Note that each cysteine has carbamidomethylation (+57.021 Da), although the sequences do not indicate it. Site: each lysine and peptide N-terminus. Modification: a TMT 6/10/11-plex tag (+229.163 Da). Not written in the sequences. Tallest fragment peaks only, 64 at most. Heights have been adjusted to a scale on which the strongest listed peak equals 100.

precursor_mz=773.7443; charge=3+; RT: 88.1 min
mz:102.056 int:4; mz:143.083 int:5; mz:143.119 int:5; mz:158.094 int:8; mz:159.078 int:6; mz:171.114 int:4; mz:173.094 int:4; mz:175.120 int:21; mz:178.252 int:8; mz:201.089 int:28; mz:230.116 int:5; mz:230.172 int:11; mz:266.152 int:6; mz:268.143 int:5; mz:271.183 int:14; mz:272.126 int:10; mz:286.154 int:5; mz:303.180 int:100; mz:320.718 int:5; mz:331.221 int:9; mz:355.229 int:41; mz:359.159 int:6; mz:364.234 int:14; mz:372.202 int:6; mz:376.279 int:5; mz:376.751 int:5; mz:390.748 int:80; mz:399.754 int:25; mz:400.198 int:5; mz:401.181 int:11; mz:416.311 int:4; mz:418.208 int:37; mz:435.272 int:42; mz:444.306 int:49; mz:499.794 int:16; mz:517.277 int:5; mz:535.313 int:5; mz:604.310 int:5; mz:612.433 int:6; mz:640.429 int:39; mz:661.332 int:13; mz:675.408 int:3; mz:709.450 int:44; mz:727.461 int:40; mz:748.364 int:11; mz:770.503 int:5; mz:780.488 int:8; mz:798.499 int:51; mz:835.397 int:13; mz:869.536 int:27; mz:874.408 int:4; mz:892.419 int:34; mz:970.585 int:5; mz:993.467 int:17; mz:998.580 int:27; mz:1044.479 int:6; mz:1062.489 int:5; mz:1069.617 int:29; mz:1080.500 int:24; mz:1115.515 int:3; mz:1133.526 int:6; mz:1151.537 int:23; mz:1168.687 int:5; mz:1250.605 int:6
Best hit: TLPVSAAEAVASTGSSGSVN[Deamidated]GAR - 0.99
Modified residues: deamidation on N20
Error: +8.4 ppm
Intensity explained: 73%
Backbone bonds with an ion: 20 of 22
Organism: Desulfitobacterium hafniense
Measured neutral mass: 2318.211 Da
Residues whose order the peaks leave open: P3-V4, G21-A22
Peak annotations: 102.056 E immonium, 143.083 int(AA), 143.119 int(AV-CO), 158.094 y1-NH3, 159.078 int(SA), 171.114 int(AV), 173.094 int(AE-CO), 175.120 y1, 201.089 int(AE), 230.116 int(SAA), 230.172 whole tag, 272.126 int(AAE), 286.154 y3-NH3, 303.180 y3, 331.221 b1, 359.159 int(SAAE), 400.198 y4-H2O, 401.181 y4-NH3, 416.311 a2, 418.208 y4, 444.306 b2, 517.277 y5, 604.310 y6, 612.433 a4, 640.429 b4, 661.332 y7, 709.450 b5-H2O, 727.461 b5, 748.364 y8, 770.503 a6, 780.488 b6-H2O, 798.499 b6, 835.397 y9, 869.536 b7, 874.408 y10-H2O, 892.419 y10, 970.585 a8, 993.467 y11, 998.580 b8, 1062.489 y12-H2O, 1069.617 b9, 1080.500 y12, 1133.526 y13-H2O, 1151.537 y13, 1168.687 b10, 1250.605 y14

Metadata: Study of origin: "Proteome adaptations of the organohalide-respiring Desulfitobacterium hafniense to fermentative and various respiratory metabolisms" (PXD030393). Sample organism: Desulfitobacterium hafniense DCB-2. Sample conditions: strain: DCB-2; material: cells; extract: OFF-Gel peptide fraction; fraction: 01. Cleaved with trypsin. Instrument: Orbitrap Fusion Lumos; fragmentation: HCD.